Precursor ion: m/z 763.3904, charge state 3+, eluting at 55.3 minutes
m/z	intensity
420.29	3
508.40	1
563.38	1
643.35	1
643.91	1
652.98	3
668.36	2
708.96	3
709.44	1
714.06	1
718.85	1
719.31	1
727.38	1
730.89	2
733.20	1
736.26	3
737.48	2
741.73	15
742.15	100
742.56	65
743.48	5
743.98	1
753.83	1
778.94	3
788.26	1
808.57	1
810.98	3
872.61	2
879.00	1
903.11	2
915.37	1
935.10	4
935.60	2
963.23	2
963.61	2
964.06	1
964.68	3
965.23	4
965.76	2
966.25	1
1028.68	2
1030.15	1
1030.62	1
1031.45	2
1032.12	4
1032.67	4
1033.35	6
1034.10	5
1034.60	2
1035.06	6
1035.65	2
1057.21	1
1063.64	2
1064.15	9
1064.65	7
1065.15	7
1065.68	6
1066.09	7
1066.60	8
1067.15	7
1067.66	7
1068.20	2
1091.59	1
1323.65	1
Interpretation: (+304.21)-DLK(+304.21)C(+57.02)C(+57.02)MGM(+15.99)C(+57.02)GK(+304.21)
Confidence: 90%
Elemental formula: C75[13C]21H165N19[15N]6O27S5; Theoretical neutral mass: 2287.1437 Da; Share of listed intensity explained: 5%; Backbone bonds with an ion: 3 of 10
Ion assignments: 668.36 (y3), 872.61 (y5), 935.10 (y10(2+)), 420.29 (b1), 708.96 (b6(2+)), 810.98 (b8(2+))

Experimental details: In terms of species, the sample is from Macaca mulatta. Sample conditions: run type: fraction series; material: seminal fluid; mixed conditions: pre-THC, moderate THC, heavy THC and post-discontinuation samples plus pooled reference. Protease used: trypsin. Spectra from Orbitrap Fusion. Fragment masses are of low resolution, good to about 0.5 m/z.